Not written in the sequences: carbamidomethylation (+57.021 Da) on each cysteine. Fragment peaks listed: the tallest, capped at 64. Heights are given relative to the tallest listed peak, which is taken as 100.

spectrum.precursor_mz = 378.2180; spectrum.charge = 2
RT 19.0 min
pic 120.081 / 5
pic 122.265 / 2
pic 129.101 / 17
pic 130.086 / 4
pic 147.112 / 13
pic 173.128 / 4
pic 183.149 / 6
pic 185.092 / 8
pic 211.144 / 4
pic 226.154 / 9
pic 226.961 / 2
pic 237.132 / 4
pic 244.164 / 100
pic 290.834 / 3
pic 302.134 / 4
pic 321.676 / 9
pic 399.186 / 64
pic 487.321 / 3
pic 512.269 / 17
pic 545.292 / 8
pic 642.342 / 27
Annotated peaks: y1 +K = 147.112; y2 +P = 244.164; y5 +SVD = 545.292; y6 +P = 642.342; y6^2 = 321.676; b2 +IP = 211.144; b5 +SVD = 512.269; y1-H2O = 129.101; y1-NH3 = 130.086; y2-H2O = 226.154; a2 = 183.149; int(PS) = 185.092; int(SVD) = 302.134; int(PSVD) = 399.186
First choice: IPSVDPK, probability 0.90
Modifications: none; Monoisotopic mass: 754.4225 Da; Error: -1.4 ppm; Bond coverage: 4 of 6; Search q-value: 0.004; From protein: Laminin-like protein lam-2 (lam-2, Q18823); Precursor neutral mass: 754.421 Da; Order taken from the database: S3-D5

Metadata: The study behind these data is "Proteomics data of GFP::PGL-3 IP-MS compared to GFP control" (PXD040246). Source organism: Caenorhabditis elegans. Sample conditions: material: embryos; treatment: heat stress (26 °C); extract: GFP-Trap immunoprecipitation. Digested with trypsin. Mass spectrometer Orbitrap Exploris 480, fragmentation HCD.